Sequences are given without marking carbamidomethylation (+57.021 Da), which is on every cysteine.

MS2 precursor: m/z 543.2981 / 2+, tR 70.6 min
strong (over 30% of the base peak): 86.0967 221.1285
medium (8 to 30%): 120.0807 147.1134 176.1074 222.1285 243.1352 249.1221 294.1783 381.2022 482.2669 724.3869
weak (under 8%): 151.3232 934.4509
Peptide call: TFIELTSFK (99%)
Mods: none
Elemental formula: C52H80N10O15
Cleavages seen: 5 of 8
Species: Streptococcus pneumoniae
Fragment ions:
86.0967	imm L/I
120.0807	imm F
147.1134	y1
221.1285	a2
243.1352	internal IE
249.1221	b2
294.1783	y2
482.2669	y4
724.3869	y6

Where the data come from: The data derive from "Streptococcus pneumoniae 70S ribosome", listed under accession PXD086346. Sample: Streptococcus pneumoniae TIGR4. The study checks for ribosomal protein bL27 and its N-terminal processing in purified 70S ribosomes of Streptococcus pneumoniae. Ribosomes from wild-type TIGR4 are compared with those from a TIGR4 mutant lacking the Prp protease, one run each. Experimental condition: strain: TIGR4; material: purified 70S ribosome; genotype: wild type; extract: in-gel trypsin digest, three gel slices. The protein sample was treated with trypsin for digestion. The experiment used Q Exactive HF as its mass spectrometer.